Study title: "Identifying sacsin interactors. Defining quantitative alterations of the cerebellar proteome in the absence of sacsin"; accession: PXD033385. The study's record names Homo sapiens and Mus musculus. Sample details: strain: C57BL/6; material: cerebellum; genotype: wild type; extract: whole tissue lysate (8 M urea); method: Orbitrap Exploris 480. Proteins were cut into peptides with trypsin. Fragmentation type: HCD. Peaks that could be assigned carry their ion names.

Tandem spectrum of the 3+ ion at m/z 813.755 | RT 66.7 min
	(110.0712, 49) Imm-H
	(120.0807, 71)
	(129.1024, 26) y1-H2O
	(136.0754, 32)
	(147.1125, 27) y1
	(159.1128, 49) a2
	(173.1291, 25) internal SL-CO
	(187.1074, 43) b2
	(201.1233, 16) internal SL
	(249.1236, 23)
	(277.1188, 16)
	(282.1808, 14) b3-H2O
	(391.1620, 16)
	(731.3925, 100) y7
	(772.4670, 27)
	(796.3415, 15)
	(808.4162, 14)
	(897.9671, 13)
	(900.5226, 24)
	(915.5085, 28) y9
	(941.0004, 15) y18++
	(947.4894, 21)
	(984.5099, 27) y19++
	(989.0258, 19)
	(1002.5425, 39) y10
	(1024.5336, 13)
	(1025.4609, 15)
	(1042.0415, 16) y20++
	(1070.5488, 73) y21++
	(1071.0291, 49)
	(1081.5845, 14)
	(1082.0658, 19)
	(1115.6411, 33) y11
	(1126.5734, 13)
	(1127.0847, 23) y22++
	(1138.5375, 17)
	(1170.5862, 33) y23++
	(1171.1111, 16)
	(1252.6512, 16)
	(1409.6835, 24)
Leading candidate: VSLGDSSLEADHIISAIPASELSK
Estimated confidence: 0.90
Molecular formula: C105H175N27O39 | Share of listed intensity explained: 56% | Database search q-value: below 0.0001 | Source protein: Protoporphyrinogen oxidase (Ppox, P51175) | Location: 270-293 | Species: Mus musculus | Neutral mass: 2438.243 Da